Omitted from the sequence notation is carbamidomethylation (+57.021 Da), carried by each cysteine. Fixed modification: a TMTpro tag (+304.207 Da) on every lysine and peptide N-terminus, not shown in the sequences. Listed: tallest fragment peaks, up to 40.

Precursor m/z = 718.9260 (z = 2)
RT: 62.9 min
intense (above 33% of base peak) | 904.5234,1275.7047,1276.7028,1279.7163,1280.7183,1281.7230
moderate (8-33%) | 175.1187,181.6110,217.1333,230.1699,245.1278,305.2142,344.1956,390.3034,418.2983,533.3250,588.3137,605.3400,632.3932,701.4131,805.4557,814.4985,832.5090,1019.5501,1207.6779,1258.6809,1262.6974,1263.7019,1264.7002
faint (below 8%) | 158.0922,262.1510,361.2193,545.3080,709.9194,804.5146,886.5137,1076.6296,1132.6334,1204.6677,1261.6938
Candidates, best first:
* LDVSLPFVSR: almost certain, 99%
Molecular formula: C60[13C]7H110N14[15N]2O18
Theoretical neutral mass: 1435.8360 Da
Share of listed intensity explained: 51%
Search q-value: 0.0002
Organism: Homo sapiens
Order not shown by the fragments: S4-L5, P6-F7
What each peak is:
mz,ion
158.09,y1-17
175.12,y1
217.13,int(PF-28)
245.13,int(PF)
262.15,y2
305.21,tag ion
344.20,y3-17
361.22,y3
390.30,a1
418.30,b1
533.33,b2
588.31,y5-17
605.34,y5
632.39,b3
701.41,b4-18
709.92,precursor-18^2
804.51,a5
805.46,y7
814.50,b5-18
832.51,b5
886.51,y8-18
904.52,y8
1019.55,y9
1076.63,b7

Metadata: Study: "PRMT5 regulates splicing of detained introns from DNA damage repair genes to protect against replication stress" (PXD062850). The sample under study is from Homo sapiens. The sample: material: Merkel cell carcinoma cells. Digestion enzyme: trypsin. Setup: Orbitrap Eclipse, HCD.